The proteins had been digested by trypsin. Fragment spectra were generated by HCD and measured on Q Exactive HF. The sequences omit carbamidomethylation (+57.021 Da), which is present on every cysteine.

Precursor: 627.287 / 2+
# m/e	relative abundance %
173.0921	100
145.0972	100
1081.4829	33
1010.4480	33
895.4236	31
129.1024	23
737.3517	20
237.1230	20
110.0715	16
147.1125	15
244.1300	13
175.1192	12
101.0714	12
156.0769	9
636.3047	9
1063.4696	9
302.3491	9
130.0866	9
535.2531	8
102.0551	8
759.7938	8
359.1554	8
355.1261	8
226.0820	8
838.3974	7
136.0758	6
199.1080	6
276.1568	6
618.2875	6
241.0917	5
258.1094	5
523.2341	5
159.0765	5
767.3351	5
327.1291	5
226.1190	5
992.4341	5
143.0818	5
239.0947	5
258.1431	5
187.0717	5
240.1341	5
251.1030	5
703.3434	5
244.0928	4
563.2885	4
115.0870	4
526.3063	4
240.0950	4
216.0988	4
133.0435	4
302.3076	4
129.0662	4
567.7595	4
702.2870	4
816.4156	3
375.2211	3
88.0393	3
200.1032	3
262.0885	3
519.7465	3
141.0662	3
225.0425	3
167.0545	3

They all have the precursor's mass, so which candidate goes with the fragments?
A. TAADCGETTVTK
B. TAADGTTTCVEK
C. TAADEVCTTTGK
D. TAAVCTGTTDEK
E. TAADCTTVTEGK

Result: B, TAADGTTTCVEK. Matches among the b and y ions: 7 for A, 13 for B, 7 for C, 6 for D and 7 for E.

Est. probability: 99%
Fragment ions: 88.0393 is imm(D); 102.0551 is imm(E); 115.0870 is internal AA-28; 129.1024 is y1-18; 130.0866 is y1-17; 133.0435 is imm(C(cam)); 141.0662 is internal GT-18; 143.0818 is internal AA; 145.0972 is a2; 147.1125 is y1; 159.0765 is internal GT; 173.0921 is b2; 187.0717 is internal AD; 226.1190 is b3-18; 244.0928 is internal ADG; 244.1300 is b3; 258.1094 is internal AAD; 258.1431 is y2-18; 276.1568 is y2; 359.1554 is b4; 375.2211 is y3; 535.2531 is y4; 567.7595 is y11-18(2+); 618.2875 is precursor-18(2+); 636.3047 is y5; 737.3517 is y6; 838.3974 is y7; 895.4236 is y8; 992.4341 is y9-18; 1010.4480 is y9; 1063.4696 is y10-18; 1081.4829 is y10